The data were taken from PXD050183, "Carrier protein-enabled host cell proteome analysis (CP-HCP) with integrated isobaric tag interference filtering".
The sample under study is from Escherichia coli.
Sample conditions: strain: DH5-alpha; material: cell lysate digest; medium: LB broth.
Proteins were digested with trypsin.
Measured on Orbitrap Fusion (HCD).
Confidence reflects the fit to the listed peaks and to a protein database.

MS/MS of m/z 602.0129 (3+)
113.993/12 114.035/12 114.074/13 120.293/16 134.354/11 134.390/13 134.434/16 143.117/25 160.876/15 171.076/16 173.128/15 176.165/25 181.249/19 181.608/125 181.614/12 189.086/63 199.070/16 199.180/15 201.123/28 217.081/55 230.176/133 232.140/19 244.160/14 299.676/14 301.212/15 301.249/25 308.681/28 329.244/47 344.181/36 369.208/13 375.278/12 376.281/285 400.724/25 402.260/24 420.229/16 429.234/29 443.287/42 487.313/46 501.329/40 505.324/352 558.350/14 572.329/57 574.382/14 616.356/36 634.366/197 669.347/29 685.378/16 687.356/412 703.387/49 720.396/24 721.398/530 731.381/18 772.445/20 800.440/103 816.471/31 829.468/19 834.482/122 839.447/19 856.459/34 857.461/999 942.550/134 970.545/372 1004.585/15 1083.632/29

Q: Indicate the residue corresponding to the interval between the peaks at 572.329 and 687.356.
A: Between the peaks lies a gap of 115.027, matching aspartate (D), for which the residue mass is 115.027.

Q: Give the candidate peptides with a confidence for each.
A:
1. [TMT6plex]-VNEDLGLLSEEK[TMT6plex] (0.99)

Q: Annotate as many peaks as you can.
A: {"376.281": "y1", "505.324": "y2", "634.366": "y3", "721.398": "y4", "834.482": "y5", "1004.585": "y7", "329.244": "b1", "443.287": "b2", "572.329": "b3", "687.356": "b4", "800.440": "b5", "857.461": "b6", "970.545": "b7", "1083.632": "b8", "487.313": "y2-H2O", "244.160": "y2-H2O(2+)", "616.356": "y3-H2O", "308.681": "y3-H2O(2+)", "703.387": "y4-H2O", "816.471": "y5-H2O", "669.347": "b4-H2O", "839.447": "b6-H2O", "301.249": "a1", "772.445": "a5", "829.468": "a6", "942.550": "a7", "173.128": "int(LS-CO)", "189.086": "int(SE-CO)", "201.123": "int(LS)", "217.081": "int(SE)"}

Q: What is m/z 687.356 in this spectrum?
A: The ion b4 gives the peak at m/z 687.356; it corresponds to the first 4 residues (VNED), charge 1+.

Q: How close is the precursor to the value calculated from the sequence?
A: Since the calculated m/z is 602.0083, the error works out to +7.6 ppm.